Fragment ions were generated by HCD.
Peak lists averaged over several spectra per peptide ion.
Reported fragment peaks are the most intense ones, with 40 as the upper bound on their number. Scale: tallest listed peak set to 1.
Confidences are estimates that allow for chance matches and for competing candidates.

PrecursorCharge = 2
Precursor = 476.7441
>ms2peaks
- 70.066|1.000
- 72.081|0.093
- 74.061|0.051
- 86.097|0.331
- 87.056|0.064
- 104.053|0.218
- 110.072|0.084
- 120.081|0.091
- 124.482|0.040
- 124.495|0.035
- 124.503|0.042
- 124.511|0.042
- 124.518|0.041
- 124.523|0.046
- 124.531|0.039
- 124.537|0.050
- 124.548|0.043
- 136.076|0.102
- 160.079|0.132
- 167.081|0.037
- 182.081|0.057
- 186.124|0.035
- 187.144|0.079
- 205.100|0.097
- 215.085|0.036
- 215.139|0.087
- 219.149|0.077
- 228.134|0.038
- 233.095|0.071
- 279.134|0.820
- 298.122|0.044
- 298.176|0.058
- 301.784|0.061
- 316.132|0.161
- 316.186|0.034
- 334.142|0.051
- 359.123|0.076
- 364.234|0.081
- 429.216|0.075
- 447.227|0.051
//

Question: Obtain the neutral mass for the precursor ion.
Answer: That works out to 951.474 Da: (m/z − 1.00728) × 2.

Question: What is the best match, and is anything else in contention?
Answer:
#1 MTTLLNPY | 99%

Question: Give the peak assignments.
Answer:
mz,ion
182.081,y1
279.134,y2
233.095,b2
334.142,b3
447.227,b4
215.085,b2-H2O
316.132,b3-H2O
429.216,b4-H2O
205.100,a2
187.144,internal TL-CO
215.139,internal TL
228.134,internal LN
298.176,internal TTL-H2O
316.186,internal TTL
70.066,Imm-P
74.061,Imm-T
86.097,Imm-L/I
87.056,Imm-N
104.053,Imm-M
136.076,Imm-Y

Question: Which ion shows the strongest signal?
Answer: For m/z 70.066, the assignment is Imm-P: the immonium ion of proline.

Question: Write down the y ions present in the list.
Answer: y1 and y2.

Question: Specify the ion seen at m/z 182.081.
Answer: At m/z 182.081: y1, corresponding to the last residue (Y), charge 1+.